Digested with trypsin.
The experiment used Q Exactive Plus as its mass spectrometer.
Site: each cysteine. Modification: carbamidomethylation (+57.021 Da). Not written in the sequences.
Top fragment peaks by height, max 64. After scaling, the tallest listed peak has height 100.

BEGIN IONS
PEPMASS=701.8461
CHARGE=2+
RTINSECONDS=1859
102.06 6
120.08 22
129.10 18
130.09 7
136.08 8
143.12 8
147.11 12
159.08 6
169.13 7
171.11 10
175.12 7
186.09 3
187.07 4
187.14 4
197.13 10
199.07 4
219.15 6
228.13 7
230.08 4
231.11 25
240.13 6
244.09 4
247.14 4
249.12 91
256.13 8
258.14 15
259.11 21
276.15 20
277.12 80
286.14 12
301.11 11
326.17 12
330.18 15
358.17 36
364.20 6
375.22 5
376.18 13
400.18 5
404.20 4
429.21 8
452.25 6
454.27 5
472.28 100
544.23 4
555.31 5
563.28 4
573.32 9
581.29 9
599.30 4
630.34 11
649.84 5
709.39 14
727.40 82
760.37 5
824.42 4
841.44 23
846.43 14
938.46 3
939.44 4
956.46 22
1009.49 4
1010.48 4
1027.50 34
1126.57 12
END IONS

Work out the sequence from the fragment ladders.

Precursor: m/z 701.8461; charge: 2+; neutral mass: 1401.678 Da.

The y series is read from the C-terminus and starts from water plus a proton (19.018):
y1 147.11: +128.09 = K
y2 276.15: +129.04 = E
y3 375.22: +99.07 = V
y4 472.28: +97.06 = P
y5 573.32: +101.04 = T
y6 630.34: +57.02 = G
y7 727.40: +97.06 = P
y8 841.44: +114.04 = N
y9 956.46: +115.02 = D
y10 1027.50: +71.04 = A
y11 1126.57: +99.07 = V
Interval from the last y ion to the full peptide (MH+): 276.11 = a gap that could be E + F

b series, N-terminal residue first, counted from a proton (1.007):
b2 277.12: +276.11 = a gap that could be E + F
b3 376.18: +99.06 = V

These steps get as far as (276.11 Da)VADNPGTPVEK, leaving the gaps open.

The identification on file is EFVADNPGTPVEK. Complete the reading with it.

276.11 Da is EF, whose residues add up to 276.111.
Its calculated mass is 1401.678 Da, and the precursor gives 1401.678.

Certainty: 99%
Peaks accounted for: {"y4": 472.28, "a2": 249.12, "y7": 727.40, "b2": 277.12, "b3-H2O": 358.17, "y10": 1027.50, "y8": 841.44, "imm. F": 120.08, "y9": 956.46, "b2-H2O": 259.11, "y2": 276.15, "y1-H2O": 129.10, "y2-H2O": 258.14, "y7-H2O": 709.39, "b3": 376.18, "y1": 147.11, "y11": 1126.57, "internal PVE": 326.17, "internal VAD": 286.14, "y6": 630.34, "internal ADN": 301.11, "internal PV": 197.13, "internal VA": 171.11, "y5": 573.32, "internal PGTPVE": 581.29, "internal PGT": 256.13, "internal VA-CO": 143.12, "b4-H2O": 429.21, "internal PV-CO": 169.13, "y1-NH3": 130.09, "internal GT": 159.08, "y7++": 364.20, "internal FV-CO": 219.15, "internal PGTPV": 452.25, "a1": 102.06, "y4-H2O": 454.27, "y5-H2O": 555.31, "internal VADN": 400.18, "y3": 375.22, "internal AD": 187.07, "internal DN": 230.08, "y8-NH3": 824.42, "internal FV": 247.14, "y10-H2O": 1009.49, "b5-H2O": 544.23, "y9-NH3": 939.44, "y9-H2O": 938.46}